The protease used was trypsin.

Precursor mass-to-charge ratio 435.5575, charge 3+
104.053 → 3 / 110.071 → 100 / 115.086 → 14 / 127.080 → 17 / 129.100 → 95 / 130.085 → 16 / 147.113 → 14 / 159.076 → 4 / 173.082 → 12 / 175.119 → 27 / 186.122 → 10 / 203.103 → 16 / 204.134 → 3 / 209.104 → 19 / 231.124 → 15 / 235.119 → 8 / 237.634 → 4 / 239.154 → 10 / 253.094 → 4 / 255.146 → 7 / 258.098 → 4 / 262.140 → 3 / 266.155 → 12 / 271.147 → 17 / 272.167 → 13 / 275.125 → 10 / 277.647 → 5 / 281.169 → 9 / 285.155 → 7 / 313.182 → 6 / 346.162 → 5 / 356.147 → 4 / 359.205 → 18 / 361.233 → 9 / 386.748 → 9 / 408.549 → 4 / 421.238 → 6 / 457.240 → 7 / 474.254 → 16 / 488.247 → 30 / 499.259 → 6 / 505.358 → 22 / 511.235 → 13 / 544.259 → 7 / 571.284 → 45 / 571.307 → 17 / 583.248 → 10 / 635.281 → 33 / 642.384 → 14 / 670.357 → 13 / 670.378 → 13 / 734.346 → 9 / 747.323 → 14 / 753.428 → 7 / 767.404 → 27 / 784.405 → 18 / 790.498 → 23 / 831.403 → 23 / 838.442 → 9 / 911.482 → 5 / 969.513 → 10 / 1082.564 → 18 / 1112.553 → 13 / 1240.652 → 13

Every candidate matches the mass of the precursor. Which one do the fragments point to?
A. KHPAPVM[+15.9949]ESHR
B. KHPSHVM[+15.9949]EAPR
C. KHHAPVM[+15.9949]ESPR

C

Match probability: 99%
Peak labels:
| m/z | ion |
|---|---|
| 110.071 | immonium H |
| 571.284 | y5-CH4SO |
| 635.281 | y5 |
| 488.247 | y4 |
| 767.404 | y7-CH4SO |
| 175.119 | y1 |
| 831.403 | y7 |
| 359.205 | y3 |
| 571.307 | b5 |
| 474.254 | b4 |
| 642.384 | a6 |
| 1112.553 | y10-CH4SO |
| 670.378 | b6 |
| 670.357 | y6-CH4SO |
| 272.167 | y2 |
| 734.346 | y6 |
| 838.442 | y8-CH4SO |
| 255.146 | y2-NH3 |
| 277.647 | b5-NH3++ |
| 346.162 | int(HHA) |
| 237.634 | b4++ |
| 104.053 | immonium M |